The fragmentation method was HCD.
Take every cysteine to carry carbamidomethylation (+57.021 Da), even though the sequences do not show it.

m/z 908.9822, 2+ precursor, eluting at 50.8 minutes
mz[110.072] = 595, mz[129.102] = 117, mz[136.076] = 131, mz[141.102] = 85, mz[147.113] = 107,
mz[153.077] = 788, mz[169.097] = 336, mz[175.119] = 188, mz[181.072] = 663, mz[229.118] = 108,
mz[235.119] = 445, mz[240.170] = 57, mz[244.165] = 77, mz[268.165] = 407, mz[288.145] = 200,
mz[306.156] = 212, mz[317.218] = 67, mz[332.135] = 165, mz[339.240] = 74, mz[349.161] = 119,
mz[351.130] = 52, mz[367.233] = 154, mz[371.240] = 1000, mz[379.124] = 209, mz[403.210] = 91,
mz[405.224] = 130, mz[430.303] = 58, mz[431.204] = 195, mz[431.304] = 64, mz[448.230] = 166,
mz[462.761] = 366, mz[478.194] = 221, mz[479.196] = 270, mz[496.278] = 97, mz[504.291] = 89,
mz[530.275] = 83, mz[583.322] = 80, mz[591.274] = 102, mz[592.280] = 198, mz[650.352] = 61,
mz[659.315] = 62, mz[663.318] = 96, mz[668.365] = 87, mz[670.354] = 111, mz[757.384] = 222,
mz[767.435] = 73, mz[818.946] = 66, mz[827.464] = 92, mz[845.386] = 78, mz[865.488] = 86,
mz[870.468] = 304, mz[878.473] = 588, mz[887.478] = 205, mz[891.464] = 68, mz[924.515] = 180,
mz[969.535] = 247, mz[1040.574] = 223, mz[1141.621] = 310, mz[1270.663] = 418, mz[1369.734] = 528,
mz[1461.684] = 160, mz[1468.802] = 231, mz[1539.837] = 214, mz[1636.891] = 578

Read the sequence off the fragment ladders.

Neutral precursor mass: 1815.950 Da, from m/z 908.9822 at charge 2+.

The y series goes from the C-terminus, and its starting value is water plus a proton (19.018):
y1 175.119: +156.101 = R
y3 371.240: +196.121 = maybe P + V; order not shown
y5 583.322: +212.082 = maybe D + P; order not shown
y6 670.354: +87.032 = S
y7 757.384: +87.030 = S
y8 870.468: +113.084 = L/I
y9 969.535: +99.067 = V
y10 1040.574: +71.039 = A
y11 1141.621: +101.047 = T
y12 1270.663: +129.042 = E
y13 1369.734: +99.071 = V
y14 1468.802: +99.068 = V
y15 1539.837: +71.035 = A
y16 1636.891: +97.054 = P
MH+ minus the last y ion: 180.07 = H with the terminal +43.01

The b series goes from the N-terminus, and its starting value is a proton (1.007):
b1 181.072: +180.065 = H with the terminal +43.01
b3 349.161: +168.089 = maybe A + P; order not shown
b4 448.230: +99.069 = V

Combined: [+43.0058]-HPAVVETAVLSS[212.082][196.121]R. These steps give only the mass of each gap. L = Leu or Ile.

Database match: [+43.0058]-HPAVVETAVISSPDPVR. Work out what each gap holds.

PD weighs 212.080, for the gap of 212.082.
PV weighs 196.121, for the gap of 196.121.
Peptide mass: 1815.948 Da (calculated).

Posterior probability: 99%
Ions assigned:
m/z 110.072: immonium H
m/z 141.102: int(PA-CO)
m/z 153.077: a1
m/z 169.097: int(PA)
m/z 175.119: y1
m/z 181.072: b1
m/z 229.118: int(VE)
m/z 268.165: int(PAV)
m/z 349.161: b3
m/z 367.233: int(PAVV)
m/z 371.240: y3
m/z 448.230: b4
m/z 496.278: int(PAVVE)
m/z 583.322: y5
m/z 670.354: y6
m/z 757.384: y7
m/z 818.946: y16²⁺
m/z 870.468: y8
m/z 969.535: y9
m/z 1040.574: y10
m/z 1141.621: y11
m/z 1270.663: y12
m/z 1369.734: y13
m/z 1468.802: y14
m/z 1539.837: y15
m/z 1636.891: y16